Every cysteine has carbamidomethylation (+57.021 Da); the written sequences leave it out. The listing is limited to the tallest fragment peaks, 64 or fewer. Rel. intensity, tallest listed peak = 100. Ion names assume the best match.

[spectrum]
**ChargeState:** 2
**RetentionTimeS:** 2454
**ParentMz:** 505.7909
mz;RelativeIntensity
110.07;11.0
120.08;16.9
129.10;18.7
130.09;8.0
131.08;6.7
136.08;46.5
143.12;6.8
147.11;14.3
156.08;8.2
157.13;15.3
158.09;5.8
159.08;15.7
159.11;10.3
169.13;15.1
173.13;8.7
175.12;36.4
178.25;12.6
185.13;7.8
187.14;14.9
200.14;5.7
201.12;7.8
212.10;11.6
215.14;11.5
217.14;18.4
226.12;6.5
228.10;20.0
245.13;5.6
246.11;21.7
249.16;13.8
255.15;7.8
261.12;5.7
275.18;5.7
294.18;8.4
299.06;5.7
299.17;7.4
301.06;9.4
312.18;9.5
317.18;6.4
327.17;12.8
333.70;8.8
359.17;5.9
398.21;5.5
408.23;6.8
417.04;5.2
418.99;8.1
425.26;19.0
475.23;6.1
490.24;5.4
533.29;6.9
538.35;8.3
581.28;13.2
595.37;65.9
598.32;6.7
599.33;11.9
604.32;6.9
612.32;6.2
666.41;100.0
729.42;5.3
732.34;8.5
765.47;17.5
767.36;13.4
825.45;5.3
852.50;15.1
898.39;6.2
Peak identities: y1 = 175.12, y2 = 312.18, y3 = 425.26, y4 = 538.35, y5 = 595.37, y6 = 666.41, y6^2 = 333.70, y7 = 765.47, y8 = 852.50, b2 = 159.08, b3 = 246.11, y1-NH3 = 158.09, b3-H2O = 228.10, b4-H2O = 327.17, b5-H2O = 398.21, a2 = 131.08, H immonium = 110.07
Peptide call: TGSVAGIIHR (confident)
PTMs: none
Chemical formula: C43H75N15O13
Explained intensity: 45%
Bond coverage: 8 of 9

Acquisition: Origin (species): Moorella thermoacetica ATCC 39073. Proteomics of the Moorella thermoacetica-CdS photosynthetic biohybrid system, aiming to clarify electron transport, CO2 fixation and energy production. Recorded for this sample: strain: ATCC 39073. Proteins were digested with trypsin. Mass spectrometer Orbitrap Fusion Lumos, fragmentation HCD.